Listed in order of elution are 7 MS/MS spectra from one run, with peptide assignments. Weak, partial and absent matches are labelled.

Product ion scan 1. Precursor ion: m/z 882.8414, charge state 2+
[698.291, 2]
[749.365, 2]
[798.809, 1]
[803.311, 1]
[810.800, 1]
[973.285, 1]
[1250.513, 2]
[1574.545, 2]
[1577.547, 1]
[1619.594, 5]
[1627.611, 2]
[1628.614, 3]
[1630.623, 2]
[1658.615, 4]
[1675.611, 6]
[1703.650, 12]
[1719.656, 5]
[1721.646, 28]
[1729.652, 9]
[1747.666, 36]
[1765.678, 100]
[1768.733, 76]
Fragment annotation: -
Proposed peptides: {"SYSC[Carbamidomethyl]QVTHEGSTVEK and an iron(III) ion in place of three protons (+52.911 Da), position not fixed by the fragments": 0.30}
Measured neutral mass: 1763.668 Da

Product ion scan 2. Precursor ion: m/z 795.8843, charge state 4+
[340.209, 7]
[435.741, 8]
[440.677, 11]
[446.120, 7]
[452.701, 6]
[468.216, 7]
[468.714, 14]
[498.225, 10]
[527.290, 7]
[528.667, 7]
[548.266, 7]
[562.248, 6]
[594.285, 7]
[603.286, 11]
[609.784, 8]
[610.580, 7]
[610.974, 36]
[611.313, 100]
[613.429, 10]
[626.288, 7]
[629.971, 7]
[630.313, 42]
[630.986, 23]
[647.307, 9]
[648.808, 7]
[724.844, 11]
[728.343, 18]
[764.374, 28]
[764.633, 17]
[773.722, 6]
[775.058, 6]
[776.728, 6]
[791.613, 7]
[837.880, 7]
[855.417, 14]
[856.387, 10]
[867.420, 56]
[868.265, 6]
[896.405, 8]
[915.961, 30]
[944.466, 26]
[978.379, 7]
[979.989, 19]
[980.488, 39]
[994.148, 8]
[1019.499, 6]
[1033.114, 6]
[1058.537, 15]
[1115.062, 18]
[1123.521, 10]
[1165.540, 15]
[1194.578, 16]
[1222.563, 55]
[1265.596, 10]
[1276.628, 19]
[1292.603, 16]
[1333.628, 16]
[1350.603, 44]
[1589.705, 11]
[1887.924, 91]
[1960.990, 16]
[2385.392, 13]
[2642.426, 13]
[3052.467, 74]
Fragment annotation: 435.741 = y8++; 867.420 = y19++; 915.961 = y20++ +P; 610.974 = y20+++; 1887.924 = y21 +G; 944.466 = y21++; 629.971 = y21+++; 979.989 = y22++ +A; 980.488 = y33+++; 3052.467 = y34 +P[Oxidation]; 856.387 = b10; 1123.521 = b13 +PP[Oxidation]G; 562.248 = b13++; 1222.563 = b14 +V; 647.307 = b15++ +A; 1350.603 = b16 +G; 837.880 = b20++; 468.216 = b11-H2O++; 468.714 = b11-NH3++; 603.286 = b14-NH3++; 1333.628 = b16-NH3; 1194.578 = a14
Proposed peptides: {"GAP[Oxidation]GEKGEGGPP[Oxidation]GVAGPP[Oxidation]GGSGPAGPP[Oxidation]GPQGVKGER": 0.30}
Measured neutral mass: 3179.508 Da

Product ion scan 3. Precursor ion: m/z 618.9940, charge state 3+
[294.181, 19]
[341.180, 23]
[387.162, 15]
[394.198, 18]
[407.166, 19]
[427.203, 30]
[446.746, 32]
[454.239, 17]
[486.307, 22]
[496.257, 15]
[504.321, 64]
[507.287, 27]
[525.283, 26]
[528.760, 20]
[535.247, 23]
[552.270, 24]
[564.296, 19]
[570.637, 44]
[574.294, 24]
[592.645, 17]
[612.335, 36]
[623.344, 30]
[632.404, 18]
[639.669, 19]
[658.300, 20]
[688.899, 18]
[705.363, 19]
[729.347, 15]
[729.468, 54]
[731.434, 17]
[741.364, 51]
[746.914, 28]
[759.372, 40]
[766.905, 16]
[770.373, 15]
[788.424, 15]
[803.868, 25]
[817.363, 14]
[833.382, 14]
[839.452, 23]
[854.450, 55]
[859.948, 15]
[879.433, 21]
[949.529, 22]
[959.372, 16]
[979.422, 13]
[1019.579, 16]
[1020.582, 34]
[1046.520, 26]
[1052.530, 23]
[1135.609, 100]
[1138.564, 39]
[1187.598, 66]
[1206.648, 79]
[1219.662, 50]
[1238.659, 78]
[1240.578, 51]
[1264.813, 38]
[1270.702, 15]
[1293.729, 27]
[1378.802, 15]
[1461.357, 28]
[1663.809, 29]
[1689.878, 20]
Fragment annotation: 294.181 = y2 +FK; 504.321 = y4 +PI; 632.404 = y5 +K; 729.468 = y6 +P; 1020.582 = y9 +AGY; 1135.609 = y10 +D; 688.899 = y12++ +IK; 854.450 = y15++ +TN[Deamidated]D; 486.307 = y4-H2O; 623.344 = y11-H2O++; 1689.878 = y15-H2O; 817.363 = b7-H2O
Proposed peptides: {"FTN[Deamidated]DIKDAGYPKPIFK": 0.90}
Elemental formula: C88H131N19O25 | Calculated mass: 1853.9564 Da | Precursor mass error: +2.1 ppm | Share of listed intensity explained: 24% | Measured neutral mass: 1853.960 Da

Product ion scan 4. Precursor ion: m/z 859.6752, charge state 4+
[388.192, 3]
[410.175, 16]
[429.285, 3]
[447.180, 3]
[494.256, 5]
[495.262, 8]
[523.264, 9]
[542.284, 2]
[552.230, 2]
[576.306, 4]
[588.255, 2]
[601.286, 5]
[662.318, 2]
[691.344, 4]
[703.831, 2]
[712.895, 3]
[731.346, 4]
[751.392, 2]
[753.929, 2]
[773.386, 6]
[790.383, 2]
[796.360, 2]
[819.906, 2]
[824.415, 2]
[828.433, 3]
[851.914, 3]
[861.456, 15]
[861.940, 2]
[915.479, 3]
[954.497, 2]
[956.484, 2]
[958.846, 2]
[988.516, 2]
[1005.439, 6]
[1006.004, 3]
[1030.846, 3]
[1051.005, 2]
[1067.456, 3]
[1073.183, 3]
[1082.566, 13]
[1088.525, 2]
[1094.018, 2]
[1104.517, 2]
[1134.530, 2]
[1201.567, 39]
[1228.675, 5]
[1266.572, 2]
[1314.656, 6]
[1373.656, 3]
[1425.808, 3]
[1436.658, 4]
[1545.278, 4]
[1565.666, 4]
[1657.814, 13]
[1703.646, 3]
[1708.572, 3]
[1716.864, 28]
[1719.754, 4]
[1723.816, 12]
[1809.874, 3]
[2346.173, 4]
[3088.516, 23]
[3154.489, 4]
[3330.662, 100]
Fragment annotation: 429.285 = y4; 1228.675 = y11; 588.255 = b5; 1104.517 = b20++; 753.929 = y14-NH3++; 3088.516 = y28-H2O
Proposed peptides: {"LESEETMVLEAH[Carbamidomethyl]DAQGDVPVTVTVHDFPGKK": 0.15, "LESEETM[Carbamidomethyl]VLEAHDAQGDVPVTVTVHDFPGKK": 0.05, "LESEETMVLE[Carbamidomethyl]AHDAQGDVPVTVTVHDFPGKK": 0.05, "LESEETMVLEAHD[Carbamidomethyl]AQGDVPVTVTVHDFPGKK": 0.05}
Localization is not certain.
Measured neutral mass: 3434.672 Da

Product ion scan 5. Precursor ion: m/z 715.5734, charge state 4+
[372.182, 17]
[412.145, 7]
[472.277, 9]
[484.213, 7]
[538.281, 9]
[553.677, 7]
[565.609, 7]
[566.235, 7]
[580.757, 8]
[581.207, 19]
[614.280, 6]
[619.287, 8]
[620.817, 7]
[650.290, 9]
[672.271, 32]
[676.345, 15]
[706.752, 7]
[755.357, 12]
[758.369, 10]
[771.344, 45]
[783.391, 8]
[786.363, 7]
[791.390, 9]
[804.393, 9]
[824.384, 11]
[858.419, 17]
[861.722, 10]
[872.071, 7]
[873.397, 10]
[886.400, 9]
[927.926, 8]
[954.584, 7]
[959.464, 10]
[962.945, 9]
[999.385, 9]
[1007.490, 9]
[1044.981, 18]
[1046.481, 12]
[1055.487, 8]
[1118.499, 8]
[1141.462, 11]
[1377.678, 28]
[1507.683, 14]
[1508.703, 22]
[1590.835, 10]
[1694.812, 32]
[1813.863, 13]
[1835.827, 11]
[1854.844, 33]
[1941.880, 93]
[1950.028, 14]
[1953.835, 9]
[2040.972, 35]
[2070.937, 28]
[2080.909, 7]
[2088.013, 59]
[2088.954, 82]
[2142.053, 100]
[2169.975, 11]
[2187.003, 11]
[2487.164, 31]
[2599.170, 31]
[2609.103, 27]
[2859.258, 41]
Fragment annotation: 676.345 = y5; 620.817 = y10++; 1377.678 = y11 +H; 1508.703 = y12 +M; 804.393 = y13++ +V; 1694.812 = y14 +S; 565.609 = y14+++; 1854.844 = y15 +C[Carbamidomethyl]; 927.926 = y15++; 1941.880 = y16 +S; 2088.954 = y17 +F; 1044.981 = y17++; 672.271 = b5; 771.344 = b6 +V; 2070.937 = y17-H2O; 2599.170 = y22-NH3
Proposed peptides: {"[Carbamidomethyl]-WQEGNVFSC[Carbamidomethyl]SVMHEALHNHYTQK": 0.35}
Measured neutral mass: 2858.264 Da

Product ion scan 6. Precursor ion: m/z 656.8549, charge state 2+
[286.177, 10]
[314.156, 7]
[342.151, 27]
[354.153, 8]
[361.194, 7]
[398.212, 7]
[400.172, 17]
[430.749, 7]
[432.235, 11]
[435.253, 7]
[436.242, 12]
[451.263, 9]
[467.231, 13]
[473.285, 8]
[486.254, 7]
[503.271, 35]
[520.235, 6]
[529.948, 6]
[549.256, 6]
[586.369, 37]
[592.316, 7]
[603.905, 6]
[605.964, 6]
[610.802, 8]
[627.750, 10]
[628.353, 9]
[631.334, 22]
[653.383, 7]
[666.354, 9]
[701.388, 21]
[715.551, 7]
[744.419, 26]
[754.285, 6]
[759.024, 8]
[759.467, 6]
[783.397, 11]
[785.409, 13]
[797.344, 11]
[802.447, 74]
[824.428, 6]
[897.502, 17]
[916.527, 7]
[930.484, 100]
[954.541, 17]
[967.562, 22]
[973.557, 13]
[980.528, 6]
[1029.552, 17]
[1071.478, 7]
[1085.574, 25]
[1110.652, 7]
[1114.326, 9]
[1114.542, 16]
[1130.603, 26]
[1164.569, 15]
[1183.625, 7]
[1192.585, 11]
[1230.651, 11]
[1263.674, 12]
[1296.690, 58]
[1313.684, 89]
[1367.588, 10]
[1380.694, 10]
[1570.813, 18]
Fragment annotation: -
Proposed peptides: unidentified
Measured neutral mass: 1311.695 Da

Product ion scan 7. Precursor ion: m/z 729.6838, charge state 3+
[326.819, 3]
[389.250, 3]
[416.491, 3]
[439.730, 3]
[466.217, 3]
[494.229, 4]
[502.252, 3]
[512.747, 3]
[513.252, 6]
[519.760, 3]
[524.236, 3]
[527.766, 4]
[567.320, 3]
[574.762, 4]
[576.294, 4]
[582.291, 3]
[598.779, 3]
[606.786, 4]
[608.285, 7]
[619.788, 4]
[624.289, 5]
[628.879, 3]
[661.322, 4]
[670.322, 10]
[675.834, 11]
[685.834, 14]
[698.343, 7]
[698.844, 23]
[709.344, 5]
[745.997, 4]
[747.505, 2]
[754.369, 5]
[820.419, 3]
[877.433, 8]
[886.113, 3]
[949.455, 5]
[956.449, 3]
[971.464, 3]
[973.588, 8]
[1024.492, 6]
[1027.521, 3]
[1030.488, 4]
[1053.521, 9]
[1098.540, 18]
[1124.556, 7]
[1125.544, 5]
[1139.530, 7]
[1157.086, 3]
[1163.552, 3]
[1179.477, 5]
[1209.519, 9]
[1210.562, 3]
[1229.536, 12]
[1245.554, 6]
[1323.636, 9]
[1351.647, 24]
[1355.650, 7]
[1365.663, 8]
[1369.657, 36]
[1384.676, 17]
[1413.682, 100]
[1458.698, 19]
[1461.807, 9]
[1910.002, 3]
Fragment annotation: 820.419 = y7; 877.433 = y8 +G; 1024.492 = y9 +F; 512.747 = y9++; 1139.530 = y10 +N[Deamidated]; 619.788 = y11++ +V; 670.322 = y12++ +T; 949.455 = b8; 1163.552 = b10 +VN[Deamidated]; 661.322 = y12-H2O++; 466.217 = b8-H2O++; 1030.488 = b9-H2O
Proposed peptides: {"LYHSEAFTVN[Deamidated]FGDTEEAKK": 0.70}
Measured neutral mass: 2186.030 Da

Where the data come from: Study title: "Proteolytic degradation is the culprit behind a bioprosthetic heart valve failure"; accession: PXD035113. The sample derives from Homo sapiens. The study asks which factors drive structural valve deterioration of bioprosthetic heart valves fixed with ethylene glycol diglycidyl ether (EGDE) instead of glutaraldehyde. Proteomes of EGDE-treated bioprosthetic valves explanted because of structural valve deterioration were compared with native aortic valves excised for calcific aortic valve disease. Proteins were proteolysed with trypsin. The spectra were recorded on maXis.